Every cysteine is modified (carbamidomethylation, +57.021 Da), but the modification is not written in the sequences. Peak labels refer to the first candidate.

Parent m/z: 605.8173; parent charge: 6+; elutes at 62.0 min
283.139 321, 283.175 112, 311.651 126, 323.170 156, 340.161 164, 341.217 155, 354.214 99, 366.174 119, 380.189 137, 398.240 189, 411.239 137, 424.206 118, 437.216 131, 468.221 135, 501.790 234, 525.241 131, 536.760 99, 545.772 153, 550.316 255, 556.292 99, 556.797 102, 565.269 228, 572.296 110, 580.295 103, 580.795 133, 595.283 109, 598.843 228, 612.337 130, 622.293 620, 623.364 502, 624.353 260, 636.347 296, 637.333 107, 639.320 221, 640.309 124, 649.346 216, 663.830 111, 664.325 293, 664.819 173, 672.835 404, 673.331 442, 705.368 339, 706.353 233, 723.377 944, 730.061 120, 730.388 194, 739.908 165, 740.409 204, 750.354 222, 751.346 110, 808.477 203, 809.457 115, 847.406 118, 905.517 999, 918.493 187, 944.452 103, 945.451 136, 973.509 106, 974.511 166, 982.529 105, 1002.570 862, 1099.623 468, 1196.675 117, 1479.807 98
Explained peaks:
283.139 internal-PQG
283.175 internal-PGK
323.170 internal-PPQ
340.161 internal-PGNA
341.217 y3
354.214 b3
366.174 internal-PPGN
398.240 y4
411.239 b4
437.216 internal-PPGNA
468.221 internal-PGNAQ
501.790 y10 2+
525.241 internal-PGNAQG
550.316 y11 2+
565.269 internal-PPGNAQ
580.295 b12 2+
580.795 b12 2+ M+1
595.283 internal-PQGPQS
598.843 y12 2+
636.347 b6
663.830 b14-H2O 2+
664.325 b14-NH3 2+
672.835 b14 2+
673.331 b14 2+ M+1
705.368 b7-H2O
706.353 b7-NH3
723.377 b7
730.388 y22 3+
740.409 y15 2+
808.477 y8
905.517 y9
918.493 y19 2+
974.511 b10
982.529 y20 2+
1002.570 y10
1099.623 y11
1196.675 y12
1479.807 y15
Candidate: KPQGPQSPPGNAQGPPQQGGNKPQ(deam)GPPPPGKPQGPPK (uncertain, 40%); KPQGPQSPPGNAQGPPQQGGN(deam)KPQGPPPPGKPQGPPK (uncertain, 40%); KPQGPQSPPGNAQGPPQQGGNKPQGPPPPGKPQGPPK selected as M+1 (outside chance, 10%)
Organism: Macaca mulatta | Observed mass: 3628.860 Da

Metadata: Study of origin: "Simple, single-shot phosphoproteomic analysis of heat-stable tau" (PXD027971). The study covers Macaca mulatta and Rattus norvegicus. Conditions of this sample: material: dorsolateral prefrontal cortex; time: 19.5 years of age; age group: aged, low tau phosphorylation; extract: heat-stable fraction, TiO2 phosphopeptide enrichment. The protease used was trypsin. Measured on Q Exactive.